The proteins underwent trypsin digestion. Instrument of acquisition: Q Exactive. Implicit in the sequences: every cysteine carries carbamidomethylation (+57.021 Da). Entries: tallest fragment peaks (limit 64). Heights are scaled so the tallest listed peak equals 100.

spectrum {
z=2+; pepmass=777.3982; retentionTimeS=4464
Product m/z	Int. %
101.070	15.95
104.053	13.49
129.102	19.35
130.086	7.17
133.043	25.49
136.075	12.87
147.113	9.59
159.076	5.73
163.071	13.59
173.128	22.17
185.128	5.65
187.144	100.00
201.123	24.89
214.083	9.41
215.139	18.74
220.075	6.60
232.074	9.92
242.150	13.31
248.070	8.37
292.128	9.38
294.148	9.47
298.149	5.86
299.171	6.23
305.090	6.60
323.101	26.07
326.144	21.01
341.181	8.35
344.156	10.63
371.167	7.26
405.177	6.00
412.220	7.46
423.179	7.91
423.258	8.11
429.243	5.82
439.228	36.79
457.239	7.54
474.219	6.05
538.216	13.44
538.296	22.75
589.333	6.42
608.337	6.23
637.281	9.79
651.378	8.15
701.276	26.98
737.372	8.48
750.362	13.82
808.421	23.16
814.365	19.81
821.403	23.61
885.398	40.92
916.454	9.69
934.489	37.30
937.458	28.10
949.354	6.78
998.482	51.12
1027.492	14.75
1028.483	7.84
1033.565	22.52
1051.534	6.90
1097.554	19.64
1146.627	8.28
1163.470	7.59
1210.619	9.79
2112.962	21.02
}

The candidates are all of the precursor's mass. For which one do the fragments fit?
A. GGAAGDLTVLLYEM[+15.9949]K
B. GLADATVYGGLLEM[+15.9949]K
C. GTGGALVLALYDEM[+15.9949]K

Answer C: GTGGALVLALYDEM[+15.9949]K.

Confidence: very strong
Peak annotations: 998.482 [y8]; 885.398 [y7]; 934.489 [y8-64]; 439.228 [b6-18]; 701.276 [y5]; 821.403 [y7-64]; 538.296 [b7-18]; 326.144 [b5-18]; 814.365 [y6]; 1097.554 [y9]; 129.102 [y1-18]; 750.362 [y6-64]; 104.053 [Imm-M]; 538.216 [y4]; 242.150 [int. GAL]; 136.075 [Imm-Y]; 344.156 [b5]; 637.281 [y5-64]; 1210.619 [y10]; 147.113 [y1]; 294.148 [y2]; 651.378 [b8-18]; 457.239 [b6]; 130.086 [y1-17]; 299.171 [int. GGAL]; 474.219 [y4-64]; 405.177 [y3-18]; 429.243 [a6]; 159.076 [b2]